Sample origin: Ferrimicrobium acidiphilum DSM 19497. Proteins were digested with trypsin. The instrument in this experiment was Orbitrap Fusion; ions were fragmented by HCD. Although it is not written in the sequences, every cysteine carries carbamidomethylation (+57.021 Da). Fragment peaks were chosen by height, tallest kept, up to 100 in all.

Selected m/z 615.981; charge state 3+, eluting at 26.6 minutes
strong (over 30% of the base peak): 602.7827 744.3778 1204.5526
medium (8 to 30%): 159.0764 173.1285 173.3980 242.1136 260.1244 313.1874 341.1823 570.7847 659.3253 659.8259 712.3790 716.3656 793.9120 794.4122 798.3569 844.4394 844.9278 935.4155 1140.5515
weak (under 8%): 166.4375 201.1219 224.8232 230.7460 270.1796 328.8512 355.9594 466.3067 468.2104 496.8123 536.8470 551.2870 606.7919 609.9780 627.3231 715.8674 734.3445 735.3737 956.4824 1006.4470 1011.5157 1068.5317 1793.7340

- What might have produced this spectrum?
  SATVGLIPTAHGSGM(+15.99)FQR
Assignment confidence: 99%
Next best: none found

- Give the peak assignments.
  b2 = 159.0764; int(TV-CO) = 173.1285; int(TV) = 201.1219; b3-H2O = 242.1136; b3 = 260.1244; int(VGL) = 270.1796; b4-H2O = 341.1823; y8^2+ = 468.2104; y11-CH4SO^2+ = 570.7847; y11^2+ = 602.7827; precursor-H2O^3+ = 609.9780; y12-CH4SO^2+ = 627.3231; y12^2+ = 659.3253; y12^2+ isotope = 659.8259; y14-CH4SO^2+ = 712.3790; y13^2+ = 715.8674; y13^2+ isotope = 716.3656; y14-H2O^2+ = 735.3737; y14^2+ = 744.3778; y15^2+ = 793.9120; y15^2+ isotope = 794.4122; y7 = 798.3569; y16^2+ = 844.4394; y8 = 935.4155; y9 = 1006.4470; y11-CH4SO = 1140.5515; y11 = 1204.5526

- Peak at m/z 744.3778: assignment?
  Peak m/z 744.3778 -> y14^2+: the last 14 residues (GLIPTAHGSGMFQR), charge 2+.

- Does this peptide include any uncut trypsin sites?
  Count: 0.